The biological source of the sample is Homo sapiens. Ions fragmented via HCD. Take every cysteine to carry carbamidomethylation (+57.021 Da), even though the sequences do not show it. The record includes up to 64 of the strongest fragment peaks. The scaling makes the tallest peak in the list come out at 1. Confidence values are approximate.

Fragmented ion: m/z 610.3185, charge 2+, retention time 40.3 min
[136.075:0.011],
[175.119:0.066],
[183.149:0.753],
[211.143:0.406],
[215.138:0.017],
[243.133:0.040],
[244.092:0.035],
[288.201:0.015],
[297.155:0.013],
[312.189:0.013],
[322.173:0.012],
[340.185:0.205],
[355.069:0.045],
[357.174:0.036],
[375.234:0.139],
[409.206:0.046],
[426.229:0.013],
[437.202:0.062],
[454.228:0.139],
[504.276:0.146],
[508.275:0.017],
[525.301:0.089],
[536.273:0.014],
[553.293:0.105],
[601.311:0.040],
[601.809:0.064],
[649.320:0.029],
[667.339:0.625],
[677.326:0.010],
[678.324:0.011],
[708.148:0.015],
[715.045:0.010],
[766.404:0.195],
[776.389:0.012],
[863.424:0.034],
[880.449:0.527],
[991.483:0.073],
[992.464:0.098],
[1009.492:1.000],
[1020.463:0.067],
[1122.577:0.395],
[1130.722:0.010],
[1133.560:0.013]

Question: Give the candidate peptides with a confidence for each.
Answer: PLENVYESIR
ID confidence: near certain, 99%

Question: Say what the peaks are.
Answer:
mz,ion
175.12,y1
288.20,y2
375.23,y3
504.28,y4
667.34,y5
766.40,y6
880.45,y7
1009.49,y8
1122.58,y9
211.14,b2
340.19,b3
454.23,b4
553.29,b5
863.42,y7-NH3
991.48,y8-H2O
992.46,y8-NH3
322.17,b3-H2O
437.20,b4-NH3
536.27,b5-NH3
183.15,a2
312.19,a3
525.30,a5
601.31,p-H2O++
601.81,p-NH3++
215.14,LE-CO internal
243.13,LE internal
244.09,EN internal
357.17,LEN internal
136.08,Imm-Y

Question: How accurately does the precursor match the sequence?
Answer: From the calculated m/z, 610.3195, an error of -1.6 ppm follows.